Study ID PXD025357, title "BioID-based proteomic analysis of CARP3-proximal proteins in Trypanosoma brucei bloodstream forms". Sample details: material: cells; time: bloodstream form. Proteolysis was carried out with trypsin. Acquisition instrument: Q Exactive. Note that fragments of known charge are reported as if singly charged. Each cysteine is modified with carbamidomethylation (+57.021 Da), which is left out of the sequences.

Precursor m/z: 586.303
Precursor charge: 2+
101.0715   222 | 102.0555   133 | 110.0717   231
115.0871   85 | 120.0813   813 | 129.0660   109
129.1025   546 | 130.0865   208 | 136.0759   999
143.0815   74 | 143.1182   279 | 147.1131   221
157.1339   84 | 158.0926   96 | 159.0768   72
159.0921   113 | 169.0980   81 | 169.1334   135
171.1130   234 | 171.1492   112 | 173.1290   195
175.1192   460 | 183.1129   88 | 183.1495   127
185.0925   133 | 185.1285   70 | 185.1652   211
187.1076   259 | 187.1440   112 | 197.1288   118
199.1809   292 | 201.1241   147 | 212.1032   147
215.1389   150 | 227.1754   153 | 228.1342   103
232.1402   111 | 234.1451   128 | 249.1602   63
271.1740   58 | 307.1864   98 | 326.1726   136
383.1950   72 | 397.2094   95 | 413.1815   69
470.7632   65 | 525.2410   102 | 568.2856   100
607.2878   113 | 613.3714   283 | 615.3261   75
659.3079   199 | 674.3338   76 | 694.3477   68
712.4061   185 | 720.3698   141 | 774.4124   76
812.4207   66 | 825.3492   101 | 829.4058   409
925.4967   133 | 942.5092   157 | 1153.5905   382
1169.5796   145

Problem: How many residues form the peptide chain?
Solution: Number of residues: 10.

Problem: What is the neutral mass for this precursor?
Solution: With 1.00728 as the proton mass, (m/z − 1.00728) × 2 = 1170.591 Da.

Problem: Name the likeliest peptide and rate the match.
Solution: QTIGLDFYSK [99%]

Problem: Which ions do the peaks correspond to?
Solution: 101.0715 (a1); 120.0813 (imm. F); 129.1025 (y1-H2O); 130.0865 (y1-NH3); 136.0759 (imm. Y); 147.1131 (y1); 212.1032 (b2-H2O); 234.1451 (y2); 326.1726 (b3-NH3); 383.1950 (b4-NH3); 397.2094 (y3); 659.3079 (y5); 829.4058 (y7); 942.5092 (y8)

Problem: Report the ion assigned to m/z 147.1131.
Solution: m/z 147.1131 = y1; the last residue (K), charge 1+.

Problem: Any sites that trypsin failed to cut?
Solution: Missed cleavages: none.